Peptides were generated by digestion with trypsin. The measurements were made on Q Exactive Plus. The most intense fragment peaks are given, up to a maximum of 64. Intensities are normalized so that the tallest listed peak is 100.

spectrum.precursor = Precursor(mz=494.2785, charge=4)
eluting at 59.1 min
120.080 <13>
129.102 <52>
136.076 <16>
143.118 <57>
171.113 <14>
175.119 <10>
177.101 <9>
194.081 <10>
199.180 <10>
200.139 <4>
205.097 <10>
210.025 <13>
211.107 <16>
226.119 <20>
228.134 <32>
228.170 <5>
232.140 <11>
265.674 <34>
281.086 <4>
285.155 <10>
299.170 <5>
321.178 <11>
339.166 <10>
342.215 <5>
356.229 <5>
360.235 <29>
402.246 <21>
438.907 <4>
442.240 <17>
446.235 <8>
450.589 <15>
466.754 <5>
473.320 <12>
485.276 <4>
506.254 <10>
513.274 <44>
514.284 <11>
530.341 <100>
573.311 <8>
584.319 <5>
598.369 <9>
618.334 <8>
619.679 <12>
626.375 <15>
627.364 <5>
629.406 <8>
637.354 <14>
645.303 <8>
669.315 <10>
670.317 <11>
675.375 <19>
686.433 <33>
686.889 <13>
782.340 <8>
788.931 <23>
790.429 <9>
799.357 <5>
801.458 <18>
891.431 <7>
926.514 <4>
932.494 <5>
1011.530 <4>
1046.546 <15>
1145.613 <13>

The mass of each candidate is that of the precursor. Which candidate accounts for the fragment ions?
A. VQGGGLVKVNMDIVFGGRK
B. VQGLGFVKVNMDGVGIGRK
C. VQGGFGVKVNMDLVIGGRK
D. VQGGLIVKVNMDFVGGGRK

VQGLGFVKVNMDGVGIGRK, listed as B. Match counts for b and y ions: 4 for A, 17 for B, 6 for C and 3 for D.

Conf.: 99%
Assigned peaks: 120.080 Imm-F | 129.102 y(1)-H2O | 143.118 internal-GL-CO | 171.113 internal-GL | 177.101 internal-GF-CO | 200.139 a(2) | 205.097 internal-GF | 211.107 b(2)-NH3 | 228.134 b(2) | 228.170 internal-VK | 265.674 y(5)²⁺ | 285.155 b(3) | 299.170 internal-QGL | 342.215 internal-KVN | 360.235 y(3) | 466.754 y(9)²⁺ | 473.320 y(4) | 530.341 y(5) | 573.311 y(11)²⁺ | 584.319 b(6)-H2O | 629.406 y(6) | 637.354 y(12)²⁺ | 686.433 y(7) | 686.889 y(13)²⁺ | 788.931 y(15)²⁺ | 801.458 y(8) | 932.494 y(9) | 1046.546 y(10) | 1145.613 y(11)